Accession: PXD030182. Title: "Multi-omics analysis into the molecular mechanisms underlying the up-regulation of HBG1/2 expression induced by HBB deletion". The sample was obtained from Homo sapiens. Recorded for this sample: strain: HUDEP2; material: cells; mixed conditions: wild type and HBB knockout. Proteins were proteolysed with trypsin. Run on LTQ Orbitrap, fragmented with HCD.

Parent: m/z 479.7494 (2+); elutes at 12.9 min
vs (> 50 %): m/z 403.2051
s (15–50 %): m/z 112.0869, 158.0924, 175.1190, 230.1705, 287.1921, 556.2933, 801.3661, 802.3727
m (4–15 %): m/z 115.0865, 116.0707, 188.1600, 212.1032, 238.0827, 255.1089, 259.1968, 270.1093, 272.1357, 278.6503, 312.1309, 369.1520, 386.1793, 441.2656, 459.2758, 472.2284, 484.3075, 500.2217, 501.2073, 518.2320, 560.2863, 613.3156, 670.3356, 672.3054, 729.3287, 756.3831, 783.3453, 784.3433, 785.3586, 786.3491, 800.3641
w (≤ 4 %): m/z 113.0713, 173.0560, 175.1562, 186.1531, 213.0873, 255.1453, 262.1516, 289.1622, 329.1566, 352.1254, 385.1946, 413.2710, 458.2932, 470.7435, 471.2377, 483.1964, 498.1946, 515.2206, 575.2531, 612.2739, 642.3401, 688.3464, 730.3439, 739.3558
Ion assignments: {"Imm-R-NH3": 112.0869, "y1-NH3": 158.0924, "internal GD": 173.0560, "y1": 175.1190, "cleaved tag": 230.1705, "a1": 259.1968, "internal PGD": 270.1093, "y2-NH3": 272.1357, "b1": 287.1921, "y2": 289.1622, "y3-NH3": 329.1566, "y4-H2O": 385.1946, "y4-NH3": 386.1793, "y4": 403.2051, "a3": 413.2710, "b3": 441.2656, "prec-H2O(2+)": 470.7435, "prec-NH3(2+)": 471.2377, "internal PGDGGN": 498.1946, "y5-H2O": 500.2217, "y5-NH3": 501.2073, "y5": 518.2320, "b4": 556.2933, "y6": 575.2531, "b5": 613.3156, "a6": 642.3401, "b6": 670.3356, "y7": 672.3054}
Ranked matches:
#1 [TMT6plex]-GPGDGGNR [99%]
PTMs: a TMT 6/10/11-plex tag on the N-terminus
Formula: C35[13C]4H64N13[15N]O14
Precursor error: +1.2 ppm
Bonds covered: 7 of 7
From protein: Eukaryotic translation initiation factor 4B (EIF4B, P23588)
Protein positions: 546-553
Organism: Homo sapiens
Observed mass: 957.484 Da
Residues whose order the peaks leave open: none